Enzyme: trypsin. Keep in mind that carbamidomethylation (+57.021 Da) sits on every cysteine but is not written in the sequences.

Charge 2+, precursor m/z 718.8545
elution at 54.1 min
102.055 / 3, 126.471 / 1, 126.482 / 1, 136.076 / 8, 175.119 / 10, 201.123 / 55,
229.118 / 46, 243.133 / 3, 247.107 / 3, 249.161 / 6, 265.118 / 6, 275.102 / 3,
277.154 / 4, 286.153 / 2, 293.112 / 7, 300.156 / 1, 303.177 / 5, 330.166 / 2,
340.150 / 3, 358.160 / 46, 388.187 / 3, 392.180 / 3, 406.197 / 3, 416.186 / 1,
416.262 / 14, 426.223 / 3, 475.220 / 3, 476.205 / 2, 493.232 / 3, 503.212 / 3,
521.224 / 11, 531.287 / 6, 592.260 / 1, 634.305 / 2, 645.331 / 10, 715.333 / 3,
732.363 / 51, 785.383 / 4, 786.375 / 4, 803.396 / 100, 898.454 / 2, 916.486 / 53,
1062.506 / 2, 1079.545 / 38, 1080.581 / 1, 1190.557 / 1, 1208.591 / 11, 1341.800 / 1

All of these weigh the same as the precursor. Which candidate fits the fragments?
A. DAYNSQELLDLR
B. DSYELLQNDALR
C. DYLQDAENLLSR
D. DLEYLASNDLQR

The answer is DLEYLASNDLQR, option D.

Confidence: 0.99
Peaks accounted for: {"102.055": "Imm-E", "136.076": "Imm-Y", "175.119": "y1", "201.123": "a2", "229.118": "b2", "243.133": "internal LE", "249.161": "internal YL-28", "265.118": "internal EY-28", "275.102": "internal EY-18", "277.154": "internal YL", "286.153": "y2-17", "293.112": "internal EY", "303.177": "y2", "330.166": "a3", "340.150": "b3-18", "358.160": "b3", "388.187": "internal LEY-18", "406.197": "internal LEY", "416.262": "y3", "493.232": "a4", "503.212": "b4-18", "521.224": "b4", "531.287": "y4", "634.305": "b5", "645.331": "y5", "715.333": "y6-17", "732.363": "y6", "785.383": "y7-18", "786.375": "y7-17", "803.396": "y7", "916.486": "y8", "1079.545": "y9", "1208.591": "y10"}